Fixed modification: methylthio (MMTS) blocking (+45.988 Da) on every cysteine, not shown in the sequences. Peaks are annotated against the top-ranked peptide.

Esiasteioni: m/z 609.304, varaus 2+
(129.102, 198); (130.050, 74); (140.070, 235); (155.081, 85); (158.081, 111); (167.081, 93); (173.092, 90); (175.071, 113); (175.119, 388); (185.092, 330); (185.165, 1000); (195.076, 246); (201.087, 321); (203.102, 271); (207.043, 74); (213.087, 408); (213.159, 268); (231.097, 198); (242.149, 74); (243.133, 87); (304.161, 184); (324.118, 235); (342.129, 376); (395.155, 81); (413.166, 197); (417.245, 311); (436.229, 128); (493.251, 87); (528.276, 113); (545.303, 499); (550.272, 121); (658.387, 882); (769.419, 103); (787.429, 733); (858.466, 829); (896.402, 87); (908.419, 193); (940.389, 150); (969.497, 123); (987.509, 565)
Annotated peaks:
173.092  EA-CO internal
175.119  y1
201.087  EA internal
203.102  a2
213.087  b2-H2O
231.097  b2
242.149  LQ internal
243.133  EL internal
304.161  y2
342.129  b3-H2O
413.166  b4-H2O
417.245  y3
528.276  y4-NH3
545.303  y4
658.387  y5
769.419  y6-H2O
787.429  y6
858.466  y7
969.497  y8-H2O
987.509  y8
First choice: ETEAELQLER
Conf.: 99%
PTMs: none
Elemental formula: C50H84N14O21
Theoretical neutral mass: 1216.5935 Da
Bonds covered: 8 of 9
Source protein: AAA+ ATPase domain-containing protein (AXG93_1783s1130, A0A176VC03)
Location: 127-136
Protein's organism: Marchantia polymorpha
Observed mass: 1216.593 Da
Residues whose order the peaks leave open: E1-T2

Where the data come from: Material from Marchantia polymorpha was analysed. The protease used was trypsin. How were the spectra acquired? On Orbitrap Exploris 480, using HCD.